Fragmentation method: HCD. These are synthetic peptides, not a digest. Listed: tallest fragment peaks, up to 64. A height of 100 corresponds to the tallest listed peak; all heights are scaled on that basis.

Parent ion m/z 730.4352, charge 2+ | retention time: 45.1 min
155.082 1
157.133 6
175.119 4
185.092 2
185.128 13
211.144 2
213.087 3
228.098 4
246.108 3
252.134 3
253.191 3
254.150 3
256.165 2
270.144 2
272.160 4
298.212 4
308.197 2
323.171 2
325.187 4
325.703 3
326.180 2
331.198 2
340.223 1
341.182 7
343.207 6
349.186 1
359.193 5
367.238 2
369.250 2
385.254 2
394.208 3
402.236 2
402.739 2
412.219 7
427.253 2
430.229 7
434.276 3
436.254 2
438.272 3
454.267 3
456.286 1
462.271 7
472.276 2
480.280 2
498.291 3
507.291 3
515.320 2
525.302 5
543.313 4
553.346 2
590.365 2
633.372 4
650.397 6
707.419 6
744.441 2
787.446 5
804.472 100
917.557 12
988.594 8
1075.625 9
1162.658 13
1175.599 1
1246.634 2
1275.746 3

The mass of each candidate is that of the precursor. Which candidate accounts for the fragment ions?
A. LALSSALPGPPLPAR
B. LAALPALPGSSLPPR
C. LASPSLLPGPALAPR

A = LALSSALPGPPLPAR. Matched b and y ions: 16 for A, 6 for B and 6 for C.

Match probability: 99%
Identified fragments: 175.119 (y1) | 343.207 (y3) | 553.346 (y5) | 650.397 (y6) | 707.419 (y7) | 804.472 (y8) | 402.739 (y8++) | 917.557 (y9) | 988.594 (y10) | 1075.625 (y11) | 1162.658 (y12) | 1275.746 (y13) | 185.128 (b2) | 298.212 (b3) | 472.276 (b5) | 543.313 (b6) | 326.180 (y3-NH3) | 633.372 (y6-NH3) | 787.446 (y8-NH3) | 367.238 (b4-H2O) | 454.267 (b5-H2O) | 525.302 (b6-H2O) | 157.133 (a2) | 515.320 (a6) | 155.082 (internal PG) | 211.144 (internal LP) | 228.098 (internal SSA-H2O) | 246.108 (internal SSA) | 252.134 (internal PGP) | 254.150 (internal ALS-H2O) | 272.160 (internal ALS) | 308.197 (internal PPL) | 349.186 (internal PGPP) | 359.193 (internal ALSS) | 462.271 (internal PGPPL)